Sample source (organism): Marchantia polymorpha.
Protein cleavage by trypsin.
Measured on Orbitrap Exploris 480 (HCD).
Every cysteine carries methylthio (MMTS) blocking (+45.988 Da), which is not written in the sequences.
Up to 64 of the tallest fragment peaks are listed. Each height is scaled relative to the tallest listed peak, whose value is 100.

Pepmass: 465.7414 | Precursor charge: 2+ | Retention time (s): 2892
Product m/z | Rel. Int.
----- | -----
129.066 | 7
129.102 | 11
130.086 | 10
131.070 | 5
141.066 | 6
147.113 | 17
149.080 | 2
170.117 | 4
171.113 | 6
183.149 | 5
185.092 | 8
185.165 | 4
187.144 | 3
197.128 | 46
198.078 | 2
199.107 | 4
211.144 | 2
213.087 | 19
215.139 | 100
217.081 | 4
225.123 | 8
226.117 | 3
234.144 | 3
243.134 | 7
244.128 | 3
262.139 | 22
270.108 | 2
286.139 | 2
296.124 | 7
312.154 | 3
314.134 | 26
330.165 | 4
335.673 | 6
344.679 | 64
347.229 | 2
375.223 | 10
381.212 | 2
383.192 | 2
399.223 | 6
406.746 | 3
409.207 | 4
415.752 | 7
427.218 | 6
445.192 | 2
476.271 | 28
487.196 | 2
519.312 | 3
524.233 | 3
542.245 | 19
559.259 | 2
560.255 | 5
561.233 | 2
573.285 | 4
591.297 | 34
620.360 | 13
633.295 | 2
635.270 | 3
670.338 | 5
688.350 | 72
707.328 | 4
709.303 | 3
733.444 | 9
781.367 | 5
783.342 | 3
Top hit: ELPDTLDK (prob. 0.99)
Monoisotopic mass: 929.4706 Da; Mass error: -2.5 ppm; Backbone bonds with an ion: 6 of 7; Source protein: Uncharacterized protein (AXG93_2381s1380, A0A176VQ56); Protein's organism: Marchantia polymorpha; Neutral mass: 929.468 Da; Residues whose order the peaks leave open: E1-L2
Peaks accounted for: y_1-H2O 129.10, y_1-NH3 130.09, y_1 147.11, int. LP-CO 183.15, int. PD-CO 185.09, int. LP 211.14, int. PD 213.09, a_2 215.14, int. DT 217.08, b_2-H2O 225.12, b_2 243.13, y_2-H2O 244.13, y_2 262.14, int. PDT-H2O 296.12, int. DTL-H2O 312.15, int. PDT 314.13, int. DTL 330.17, y_6-H2O^2 335.67, y_6^2 344.68, y_3 375.22, int. LPDT 427.22, int. DTLD 445.19, y_4 476.27, int. PDTLD 542.25, y_5-H2O 573.29, y_5 591.30, y_6-H2O 670.34, y_6 688.35